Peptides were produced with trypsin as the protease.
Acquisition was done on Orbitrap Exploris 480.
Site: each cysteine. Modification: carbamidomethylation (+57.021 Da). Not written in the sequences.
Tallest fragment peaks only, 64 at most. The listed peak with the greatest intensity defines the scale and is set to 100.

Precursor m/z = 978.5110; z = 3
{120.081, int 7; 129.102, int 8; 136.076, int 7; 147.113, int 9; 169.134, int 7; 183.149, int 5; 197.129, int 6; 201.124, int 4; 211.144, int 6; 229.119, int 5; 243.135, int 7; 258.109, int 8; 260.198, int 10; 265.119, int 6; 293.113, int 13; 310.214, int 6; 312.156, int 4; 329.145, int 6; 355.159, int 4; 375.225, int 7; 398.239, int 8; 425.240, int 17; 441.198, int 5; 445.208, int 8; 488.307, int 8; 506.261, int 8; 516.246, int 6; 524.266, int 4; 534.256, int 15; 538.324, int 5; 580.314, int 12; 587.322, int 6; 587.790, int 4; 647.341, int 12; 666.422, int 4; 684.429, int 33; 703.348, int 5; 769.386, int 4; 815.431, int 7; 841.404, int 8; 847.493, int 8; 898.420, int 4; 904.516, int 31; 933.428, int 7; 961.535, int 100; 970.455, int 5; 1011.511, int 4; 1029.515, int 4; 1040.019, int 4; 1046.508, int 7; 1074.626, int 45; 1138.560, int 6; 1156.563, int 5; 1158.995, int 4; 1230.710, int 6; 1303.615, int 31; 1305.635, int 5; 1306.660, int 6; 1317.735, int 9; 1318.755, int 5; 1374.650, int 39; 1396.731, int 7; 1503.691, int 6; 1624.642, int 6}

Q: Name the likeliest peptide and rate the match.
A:
#1 EYIGAIDNGIQEALESGVLGGYPVLDIK 99%

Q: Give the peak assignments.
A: y1 147.113, y2 260.198, y3 375.225, y4 488.307, y6 684.429, y7 847.493, y8 904.516, y9 961.535, y10 1074.626, y12 1230.710, y13 1317.735, b2 293.113, b5 534.256, b6 647.341, b9 933.428, b10 1046.508, b12 1303.615, b13 1374.650, y1-18 129.102, y6-18 666.422, b4-18 445.208, b5-18 516.246, b11-18 1156.563, a2 265.119, a5 506.261, internal-PV-28 169.134, internal-PV 197.129, internal-ID-28 201.124, internal-ID 229.119, internal-LE 243.135, internal-QE 258.109, internal-PVL 310.214, internal-QEA 329.145, internal-PVLD 425.240, internal-PVLDI 538.324, imm(Y) 136.076